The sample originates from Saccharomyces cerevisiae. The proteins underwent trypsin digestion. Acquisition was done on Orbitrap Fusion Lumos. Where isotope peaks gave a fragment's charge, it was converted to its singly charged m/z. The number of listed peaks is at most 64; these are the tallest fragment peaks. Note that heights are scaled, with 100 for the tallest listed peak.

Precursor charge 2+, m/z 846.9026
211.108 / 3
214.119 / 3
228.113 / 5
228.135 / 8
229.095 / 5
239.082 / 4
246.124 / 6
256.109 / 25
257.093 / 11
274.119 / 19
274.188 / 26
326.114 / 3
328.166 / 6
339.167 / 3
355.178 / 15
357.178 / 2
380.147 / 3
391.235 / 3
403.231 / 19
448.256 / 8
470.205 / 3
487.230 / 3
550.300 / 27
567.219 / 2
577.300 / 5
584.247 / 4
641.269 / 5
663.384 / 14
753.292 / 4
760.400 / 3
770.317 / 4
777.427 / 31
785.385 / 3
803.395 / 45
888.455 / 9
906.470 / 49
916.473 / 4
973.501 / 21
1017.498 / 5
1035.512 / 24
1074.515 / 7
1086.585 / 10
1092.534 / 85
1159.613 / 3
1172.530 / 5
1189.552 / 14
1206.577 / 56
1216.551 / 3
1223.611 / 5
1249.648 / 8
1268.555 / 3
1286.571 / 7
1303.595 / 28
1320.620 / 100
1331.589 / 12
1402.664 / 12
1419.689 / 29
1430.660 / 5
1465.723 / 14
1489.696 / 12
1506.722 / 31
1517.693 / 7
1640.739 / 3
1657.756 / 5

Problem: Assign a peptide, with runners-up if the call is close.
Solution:
1) WSVNNGEENLFEVR [0.99]

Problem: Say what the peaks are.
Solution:
ion	m/z
int(VN)	214.119
int(NL)	228.135
int(NN)	229.095
a2	246.124
b2-H2O	256.109
b2	274.119
y2	274.188
int(ENL-H2O)	339.167
b3-H2O	355.178
int(ENL)	357.178
y3	403.231
b4-NH3	470.205
b4	487.230
y4	550.300
b5-NH3	584.247
b6-NH3	641.269
y5	663.384
y6-NH3	760.400
b7-NH3	770.317
y6	777.427
y7-H2O	888.455
y7	906.470
y8-H2O	1017.498
y8	1035.512
y9-H2O	1074.515
y9	1092.534
y10-NH3	1189.552
y10	1206.577
y11-NH3	1303.595
y11	1320.620
y12-NH3	1402.664
y12	1419.689
y13-NH3	1489.696
y13	1506.722

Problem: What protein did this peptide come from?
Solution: DNA-directed RNA polymerase I subunit RPA135 (RPA135, P22138), residues 143 to 156.

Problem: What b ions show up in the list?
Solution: b2 and b4.

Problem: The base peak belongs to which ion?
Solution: Assignment for m/z 1320.620: y11, i.e. the last 11 residues (NNGEENLFEVR), charge 1+.

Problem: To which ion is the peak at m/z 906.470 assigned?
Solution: At m/z 906.470 the ion is y7, which denotes the last 7 residues (ENLFEVR), charge 1+.